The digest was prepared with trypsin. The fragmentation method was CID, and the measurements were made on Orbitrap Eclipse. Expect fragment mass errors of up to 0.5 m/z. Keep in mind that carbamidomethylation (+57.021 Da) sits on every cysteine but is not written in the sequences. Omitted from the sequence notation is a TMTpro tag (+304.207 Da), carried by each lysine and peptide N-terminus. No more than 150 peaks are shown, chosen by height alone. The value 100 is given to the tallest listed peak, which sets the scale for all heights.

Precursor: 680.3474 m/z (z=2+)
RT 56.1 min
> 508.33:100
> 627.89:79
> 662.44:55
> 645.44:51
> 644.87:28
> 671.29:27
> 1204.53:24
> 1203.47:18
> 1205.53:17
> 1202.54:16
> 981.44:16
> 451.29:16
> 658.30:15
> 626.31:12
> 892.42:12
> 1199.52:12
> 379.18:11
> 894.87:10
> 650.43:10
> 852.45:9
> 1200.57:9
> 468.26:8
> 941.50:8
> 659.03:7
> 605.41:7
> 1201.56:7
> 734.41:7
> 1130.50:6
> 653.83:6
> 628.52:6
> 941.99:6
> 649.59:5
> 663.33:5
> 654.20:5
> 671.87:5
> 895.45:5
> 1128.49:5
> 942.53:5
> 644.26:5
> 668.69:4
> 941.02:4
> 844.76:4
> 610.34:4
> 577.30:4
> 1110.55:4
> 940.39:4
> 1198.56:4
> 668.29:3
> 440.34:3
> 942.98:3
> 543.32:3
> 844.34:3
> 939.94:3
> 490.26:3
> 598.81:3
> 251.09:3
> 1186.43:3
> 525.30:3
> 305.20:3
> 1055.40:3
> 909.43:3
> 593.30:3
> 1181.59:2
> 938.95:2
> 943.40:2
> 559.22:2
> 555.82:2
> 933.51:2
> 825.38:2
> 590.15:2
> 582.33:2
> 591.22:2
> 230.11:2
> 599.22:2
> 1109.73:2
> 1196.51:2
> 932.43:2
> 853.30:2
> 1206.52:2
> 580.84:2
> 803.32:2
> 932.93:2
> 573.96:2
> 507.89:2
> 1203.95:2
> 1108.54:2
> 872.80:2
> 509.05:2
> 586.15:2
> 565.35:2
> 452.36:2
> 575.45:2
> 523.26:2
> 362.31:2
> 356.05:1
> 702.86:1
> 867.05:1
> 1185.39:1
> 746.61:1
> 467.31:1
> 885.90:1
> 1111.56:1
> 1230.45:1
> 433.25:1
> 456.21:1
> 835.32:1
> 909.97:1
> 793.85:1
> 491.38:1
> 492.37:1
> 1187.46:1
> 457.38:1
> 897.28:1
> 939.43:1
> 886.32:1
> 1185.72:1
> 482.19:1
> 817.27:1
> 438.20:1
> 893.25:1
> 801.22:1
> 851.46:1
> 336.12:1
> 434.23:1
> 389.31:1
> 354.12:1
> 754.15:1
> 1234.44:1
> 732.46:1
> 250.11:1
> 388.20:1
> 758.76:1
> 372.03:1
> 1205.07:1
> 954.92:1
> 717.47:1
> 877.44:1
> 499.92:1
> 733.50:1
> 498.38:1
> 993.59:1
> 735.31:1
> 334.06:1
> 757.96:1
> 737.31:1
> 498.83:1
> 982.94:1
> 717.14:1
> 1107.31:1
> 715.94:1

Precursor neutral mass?
Applying (m/z − 1.00728) × 2 yields 1358.680 Da.

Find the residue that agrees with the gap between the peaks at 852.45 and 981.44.
That is a gap of 128.99, so it matches glutamate (E) (residue mass 129.04).

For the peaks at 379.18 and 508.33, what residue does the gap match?
The distance between the peaks is 129.15, which fits the residue mass of glutamate (E), 129.04.

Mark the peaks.
379.18	y3
508.33	y4
734.41	y6
892.42	y8
468.26	b1
525.30	b2
626.31	b3
852.45	b5
981.44	b6
1128.49	b7
490.26	y4-H2O
1110.55	b7-H2O
440.34	a1
671.29	precursor-H2O²⁺
735.31	y6+i
853.30	b5+i
893.25	y8+i
1111.56	b7-H2O+i

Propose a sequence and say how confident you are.
YGTPEEFGR
P(correct): 0.99

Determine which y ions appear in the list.
y3, y4, y6 and y8.

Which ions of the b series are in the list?
b1, b2, b3, b5, b6 and b7.